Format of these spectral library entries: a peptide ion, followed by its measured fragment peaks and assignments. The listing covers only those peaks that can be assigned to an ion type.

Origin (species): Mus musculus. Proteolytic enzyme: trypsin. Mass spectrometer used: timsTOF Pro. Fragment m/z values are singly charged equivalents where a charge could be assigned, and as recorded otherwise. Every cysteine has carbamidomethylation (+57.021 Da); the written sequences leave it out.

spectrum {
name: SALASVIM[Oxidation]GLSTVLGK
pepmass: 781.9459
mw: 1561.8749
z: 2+
Peak m/z;INTENSITY;Ion
1034.587;100;y10
921.505;85;y9
774.469;62;y8
1220.690;52;y12
511.286;48;b6-18
604.365;40;y6
272.159;37;b3
529.297;28;b6
1404.808;27;y14
1291.732;23;y13
412.216;20;b5-18
343.197;19;b4
1133.654;19;y11
970.592;18;y10-64
430.228;16;b5
317.218;16;y3
642.381;13;b7
789.415;11;b8
857.509;11;y9-64
1273.713;8;y13-18
416.287;8;y4
501.303;8;a6
624.365;8;b7-18
517.332;6;y5
959.524;6;b10
694.400;6;y14-17^2
}
P(correct): 0.99

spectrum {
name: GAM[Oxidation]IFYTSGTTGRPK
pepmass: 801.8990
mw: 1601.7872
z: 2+
Peak m/z;INTENSITY;Ion
1602.790;100;parent
1067.546;18;y10
904.485;14;y9
1214.610;11;y11
716.404;10;y7
389.186;5;b4
276.101;5;b3
699.316;5;b6
536.252;5;b5
472.252;4;b5-64
1474.729;4;y13
558.334;3;y5
244.167;2;y2
1327.697;1;y12
1309.686;1;y12-18
457.288;1;y4
659.385;1;y6
}
P(correct): 0.99

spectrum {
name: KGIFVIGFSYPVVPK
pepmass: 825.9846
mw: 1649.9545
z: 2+
Peak m/z;INTENSITY;Ion
1650.958;100;parent
545.343;13;b5
658.427;9;b6
1112.612;9;b10
993.538;9;y9
244.165;8;y2
1407.797;5;b13
1106.621;4;y10
1308.733;4;b12
949.550;4;b9
517.348;4;a5
715.449;4;b7
862.515;4;b8
1094.596;3;b10-18
539.354;3;y5
789.449;3;y7
343.234;3;y3
446.276;3;b4
296.195;3;int(PVV)
931.539;2;b9-18
299.204;2;b3
936.516;2;y8
}
P(correct): 0.99

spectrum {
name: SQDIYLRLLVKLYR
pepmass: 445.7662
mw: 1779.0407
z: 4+
Peak m/z;INTENSITY;Ion
1336.845;100;y10
451.264;38;y3
579.359;33;y4
1173.777;25;y9
678.428;16;y5
1674.992;15;y13-18
660.411;14;y10-17^2
1564.964;12;y12
530.851;7;y8^2
904.596;7;y7
791.508;7;y6
1449.927;5;y11
338.180;4;y2
546.340;4;int(IYLR)
578.879;4;y9-17^2
321.151;2;y2-17
383.277;2;int(LRL)
}
P(correct): 0.99